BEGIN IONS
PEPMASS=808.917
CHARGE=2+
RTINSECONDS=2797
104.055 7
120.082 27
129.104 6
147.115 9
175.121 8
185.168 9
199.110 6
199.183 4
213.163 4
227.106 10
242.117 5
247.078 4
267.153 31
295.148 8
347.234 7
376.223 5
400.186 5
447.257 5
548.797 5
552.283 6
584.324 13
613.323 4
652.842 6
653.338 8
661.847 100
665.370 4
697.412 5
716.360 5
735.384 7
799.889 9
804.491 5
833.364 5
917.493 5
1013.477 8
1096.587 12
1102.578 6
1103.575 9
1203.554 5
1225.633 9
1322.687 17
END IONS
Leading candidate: FFPEGNDLIHATGAK
Confidence: very high
Modified residues: none
Chemical formula: C74H109N19O22
Theoretical neutral mass: 1615.7995 Da
Bonds covered: 9 of 14
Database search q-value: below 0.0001
Order not fixed by the main ion series: G5-L8, T12-A14
Ions assigned:
imm. F: 120.082
y1-H2O: 129.104
y1: 147.115
internal PE-CO: 199.110
internal PE: 227.106
a2: 267.153
b2: 295.148
y4: 376.223
internal GNDL: 400.186
y5: 447.257
y11 2+: 548.797
y6: 584.324
y12 2+: 613.323
y13-H2O 2+: 652.842
y13-NH3 2+: 653.338
y13 2+: 661.847
y7: 697.412
y14 2+: 735.384
y11: 1096.587
y12: 1225.633
y13: 1322.687

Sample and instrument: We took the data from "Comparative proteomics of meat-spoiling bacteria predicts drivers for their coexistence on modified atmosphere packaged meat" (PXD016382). Sample conditions: material: bacterial cells; medium: meat simulation medium; time: exponential growth phase. Protease for the digest: trypsin. Mass spectrometer: Q Exactive HF-X. Fragmentation method: HCD.